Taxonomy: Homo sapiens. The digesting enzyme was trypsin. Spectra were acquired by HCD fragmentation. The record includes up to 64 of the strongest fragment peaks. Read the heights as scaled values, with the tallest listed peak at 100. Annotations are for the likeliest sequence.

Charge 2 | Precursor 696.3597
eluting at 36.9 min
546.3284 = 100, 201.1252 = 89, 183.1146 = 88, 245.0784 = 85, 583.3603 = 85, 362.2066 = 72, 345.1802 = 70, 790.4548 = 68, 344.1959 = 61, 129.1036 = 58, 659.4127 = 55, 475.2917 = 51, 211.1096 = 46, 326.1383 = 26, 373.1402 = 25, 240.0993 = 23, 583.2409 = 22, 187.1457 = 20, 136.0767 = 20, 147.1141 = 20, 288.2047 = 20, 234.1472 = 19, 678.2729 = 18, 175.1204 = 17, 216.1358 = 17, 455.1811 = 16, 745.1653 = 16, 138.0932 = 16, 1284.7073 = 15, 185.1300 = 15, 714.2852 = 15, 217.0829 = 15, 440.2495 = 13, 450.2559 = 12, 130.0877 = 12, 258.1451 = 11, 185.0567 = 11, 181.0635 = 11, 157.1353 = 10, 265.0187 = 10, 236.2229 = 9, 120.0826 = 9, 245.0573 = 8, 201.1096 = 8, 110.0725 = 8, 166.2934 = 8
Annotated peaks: y(1) +K = 147.1141; y(2) +S = 234.1472; y(3) +Q = 362.2066; y(4) +I = 475.2917; y(5) +A = 546.3284; y(6) +L = 659.4127; y(7) +M = 790.4548; y(1)-H2O = 129.1036; y(1)-NH3 = 130.0877; y(2)-H2O = 216.1358; y(3)-H2O = 344.1959; y(3)-NH3 = 345.1802; b(2)-H2O = 211.1096; b(3)-H2O = 326.1383; b(4)-H2O = 455.1811; b(5)-H2O = 583.2409; b(6)-H2O = 714.2852; a(2) = 201.1252; internal LA-CO = 157.1353; internal LA = 185.1300; internal DE-CO = 217.0829; internal DE = 245.0784; internal DEQ = 373.1402
Suggested sequence: EVDEQMLAIQSK selected as M+1 [high]
Mods: none
Calculated mass: 1389.6810 Da
Intensity explained: 68%
Bond coverage: 7 of 11